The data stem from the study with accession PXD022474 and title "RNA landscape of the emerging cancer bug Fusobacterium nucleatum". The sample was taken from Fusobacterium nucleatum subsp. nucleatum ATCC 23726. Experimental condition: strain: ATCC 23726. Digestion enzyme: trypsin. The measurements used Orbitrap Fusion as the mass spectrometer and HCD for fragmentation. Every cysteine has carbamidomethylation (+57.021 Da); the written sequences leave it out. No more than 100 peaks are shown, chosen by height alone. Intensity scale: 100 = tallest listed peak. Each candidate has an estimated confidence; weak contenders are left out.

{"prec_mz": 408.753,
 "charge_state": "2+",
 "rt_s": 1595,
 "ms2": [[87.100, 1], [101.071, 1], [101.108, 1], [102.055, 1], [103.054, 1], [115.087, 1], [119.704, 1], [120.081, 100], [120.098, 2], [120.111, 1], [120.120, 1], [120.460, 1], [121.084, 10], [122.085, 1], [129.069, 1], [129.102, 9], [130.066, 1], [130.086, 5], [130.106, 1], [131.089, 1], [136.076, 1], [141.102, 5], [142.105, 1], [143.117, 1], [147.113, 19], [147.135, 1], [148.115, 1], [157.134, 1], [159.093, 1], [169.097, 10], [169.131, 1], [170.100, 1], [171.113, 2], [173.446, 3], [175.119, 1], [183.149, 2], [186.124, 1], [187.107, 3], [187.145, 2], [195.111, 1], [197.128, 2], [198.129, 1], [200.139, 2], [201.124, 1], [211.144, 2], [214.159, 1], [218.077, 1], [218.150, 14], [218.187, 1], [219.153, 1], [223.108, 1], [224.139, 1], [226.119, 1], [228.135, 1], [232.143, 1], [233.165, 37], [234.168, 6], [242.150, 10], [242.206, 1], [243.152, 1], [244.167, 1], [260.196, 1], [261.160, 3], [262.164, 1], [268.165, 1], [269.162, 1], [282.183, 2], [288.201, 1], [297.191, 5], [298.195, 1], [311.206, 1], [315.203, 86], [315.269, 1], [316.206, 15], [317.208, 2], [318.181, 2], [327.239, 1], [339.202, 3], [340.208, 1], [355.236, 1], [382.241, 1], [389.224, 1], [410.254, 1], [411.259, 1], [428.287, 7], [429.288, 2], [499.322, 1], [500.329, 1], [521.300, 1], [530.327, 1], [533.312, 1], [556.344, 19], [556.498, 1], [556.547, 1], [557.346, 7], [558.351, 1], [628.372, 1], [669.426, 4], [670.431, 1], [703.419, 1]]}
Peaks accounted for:
101.108 → imm K
120.081 → imm F
129.102 → y1-H2O
130.086 → y1-NH3
130.106 → y1-H2O isotope
131.089 → y1-NH3 isotope
141.102 → internal-PA-CO
142.105 → internal-PA-CO isotope
143.117 → internal-LG-CO
147.113 → y1
148.115 → y1 isotope
169.097 → internal-PA
170.100 → internal-PA isotope
171.113 → internal-LG
183.149 → internal-LP-CO
200.139 → y2-H2O
201.124 → y2-NH3
211.144 → internal-LP
218.150 → y2
219.153 → y2 isotope
233.165 → a2
234.168 → a2 isotope
242.150 → internal-LGA
243.152 → internal-LGA isotope
261.160 → b2
262.164 → b2 isotope
282.183 → internal-ALP
297.191 → y3-H2O
298.195 → y3-H2O isotope
315.203 → y3
316.206 → y3 isotope
317.208 → y3 2nd isotope
318.181 → b3
339.202 → internal-GALP
340.208 → internal-GALP isotope
355.236 → internal-LGAL
428.287 → y4
429.288 → y4 isotope
499.322 → y5
500.329 → y5 isotope
556.344 → y6
557.346 → y6 isotope
558.351 → y6 2nd isotope
669.426 → y7
670.431 → y7 isotope
Potential peptides: {"FLGALPAK": "99%"}
Molecular formula: C40H65N9O9
Calculated monoisotopic mass: 815.4905 Da
Cleavages seen: 7 of 7
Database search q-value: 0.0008
Protein: Alcohol dehydrogenase, iron-dependent (adh, D5REA9)
Species: Fusobacterium nucleatum
Neutral mass: 815.491 Da
Residues the ladder does not order: none